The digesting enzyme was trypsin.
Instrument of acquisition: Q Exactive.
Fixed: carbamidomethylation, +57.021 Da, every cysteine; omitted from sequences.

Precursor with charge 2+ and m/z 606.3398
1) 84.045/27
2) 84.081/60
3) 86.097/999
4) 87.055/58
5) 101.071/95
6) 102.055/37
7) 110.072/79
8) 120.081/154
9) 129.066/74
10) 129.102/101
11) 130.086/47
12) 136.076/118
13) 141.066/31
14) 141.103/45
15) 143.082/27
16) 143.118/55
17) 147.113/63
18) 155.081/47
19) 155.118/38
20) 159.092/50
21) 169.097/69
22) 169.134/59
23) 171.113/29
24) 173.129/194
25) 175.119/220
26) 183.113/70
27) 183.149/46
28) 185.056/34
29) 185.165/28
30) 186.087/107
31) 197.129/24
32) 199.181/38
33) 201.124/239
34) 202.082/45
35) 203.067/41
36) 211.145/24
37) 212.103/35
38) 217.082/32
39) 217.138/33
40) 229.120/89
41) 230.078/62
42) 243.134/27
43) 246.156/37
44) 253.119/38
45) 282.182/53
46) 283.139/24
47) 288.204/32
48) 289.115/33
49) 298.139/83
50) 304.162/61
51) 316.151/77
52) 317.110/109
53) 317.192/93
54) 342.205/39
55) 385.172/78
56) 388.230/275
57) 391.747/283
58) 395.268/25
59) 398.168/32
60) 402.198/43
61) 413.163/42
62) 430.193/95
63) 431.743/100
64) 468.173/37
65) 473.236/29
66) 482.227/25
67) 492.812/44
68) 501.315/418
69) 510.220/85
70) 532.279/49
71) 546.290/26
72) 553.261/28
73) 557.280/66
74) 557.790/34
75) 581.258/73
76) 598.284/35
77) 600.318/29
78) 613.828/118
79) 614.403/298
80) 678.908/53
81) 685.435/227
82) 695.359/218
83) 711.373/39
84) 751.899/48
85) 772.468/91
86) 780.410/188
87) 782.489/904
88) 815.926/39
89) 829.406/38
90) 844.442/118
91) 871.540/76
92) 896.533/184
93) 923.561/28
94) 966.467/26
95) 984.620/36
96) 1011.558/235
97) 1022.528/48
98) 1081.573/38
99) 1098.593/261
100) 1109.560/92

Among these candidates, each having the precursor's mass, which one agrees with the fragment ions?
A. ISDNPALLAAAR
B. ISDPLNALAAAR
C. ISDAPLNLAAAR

A (ISDNPALLAAAR).

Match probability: 0.99
Labelled peaks: 175.119 is y_1 | 246.156 is y_2 | 317.192 is y_3 | 388.230 is y_4 | 501.315 is y_5 | 614.403 is y_6 | 685.435 is y_7 | 782.489 is y_8 | 391.747 is y_8++ | 896.533 is y_9 | 1011.558 is y_10 | 1098.593 is y_11 | 201.124 is b_2 | 316.151 is b_3 | 430.193 is b_4 | 598.284 is b_6 | 711.373 is b_7 | 1081.573 is y_11-NH3 | 183.113 is b_2-H2O | 298.139 is b_3-H2O | 413.163 is b_4-NH3 | 510.220 is b_5-NH3 | 581.258 is b_6-NH3 | 173.129 is a_2 | 402.198 is a_4 | 141.103 is internal PA-CO | 143.082 is internal AA | 169.097 is internal PA | 185.056 is internal SD-H2O | 202.082 is internal DN-CO | 203.067 is internal SD | 212.103 is internal NP | 230.078 is internal DN | 282.182 is internal PAL | 283.139 is internal NPA | 317.110 is internal SDN | 395.268 is internal PALL | 398.168 is internal DNPA | 86.097 is immonium L/I | 87.055 is immonium N